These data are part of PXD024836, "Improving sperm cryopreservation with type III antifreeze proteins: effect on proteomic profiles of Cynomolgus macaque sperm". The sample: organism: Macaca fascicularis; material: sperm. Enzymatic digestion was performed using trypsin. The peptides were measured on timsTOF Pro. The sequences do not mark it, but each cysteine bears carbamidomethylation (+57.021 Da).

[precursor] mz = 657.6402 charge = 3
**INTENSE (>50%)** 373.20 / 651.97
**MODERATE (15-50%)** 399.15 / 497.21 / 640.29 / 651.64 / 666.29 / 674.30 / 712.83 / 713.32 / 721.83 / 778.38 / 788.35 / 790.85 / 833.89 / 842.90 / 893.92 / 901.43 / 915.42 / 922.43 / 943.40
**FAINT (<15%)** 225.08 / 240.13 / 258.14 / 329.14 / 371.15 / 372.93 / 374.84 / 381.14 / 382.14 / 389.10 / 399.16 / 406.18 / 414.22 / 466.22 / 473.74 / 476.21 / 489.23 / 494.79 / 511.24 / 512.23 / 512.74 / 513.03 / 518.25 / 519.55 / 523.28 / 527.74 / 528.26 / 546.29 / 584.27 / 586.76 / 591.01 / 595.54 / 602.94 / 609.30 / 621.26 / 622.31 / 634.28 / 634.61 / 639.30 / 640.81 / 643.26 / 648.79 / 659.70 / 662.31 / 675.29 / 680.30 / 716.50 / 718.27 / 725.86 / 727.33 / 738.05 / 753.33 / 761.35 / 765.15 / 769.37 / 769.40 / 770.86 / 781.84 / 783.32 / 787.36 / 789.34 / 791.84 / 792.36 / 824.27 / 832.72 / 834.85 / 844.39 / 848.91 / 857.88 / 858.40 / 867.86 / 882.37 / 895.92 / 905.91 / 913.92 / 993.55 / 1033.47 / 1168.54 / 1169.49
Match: QGTELQFEHLNWDPEK
How sure: 99%
Chemical formula: C88H127N23O29; Theoretical neutral mass: 1969.9170 Da; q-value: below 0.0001; Neutral mass: 1969.899 Da
Peak annotations: 258.14: y2-H2O; 329.14: y5-NH3 2+; 373.20: y3; 399.15: b4-NH3; 511.24: b5-H2O; 512.23: b5-NH3; 584.27: y9 2+; 639.30: b6-H2O; 640.29: b6-NH3; 648.79: y10-H2O 2+; 651.64: p-H2O 3+; 651.97: p-NH3 3+; 674.30: y5; 712.83: y11-H2O 2+; 713.32: y11-NH3 2+; 721.83: y11 2+; 769.37: y12-H2O 2+; 778.38: y12 2+; 787.36: b7-NH3; 788.35: y6; 790.85: b13-H2O 2+; 833.89: y13-H2O 2+; 842.90: y13 2+; 901.43: y7; 915.42: b8-H2O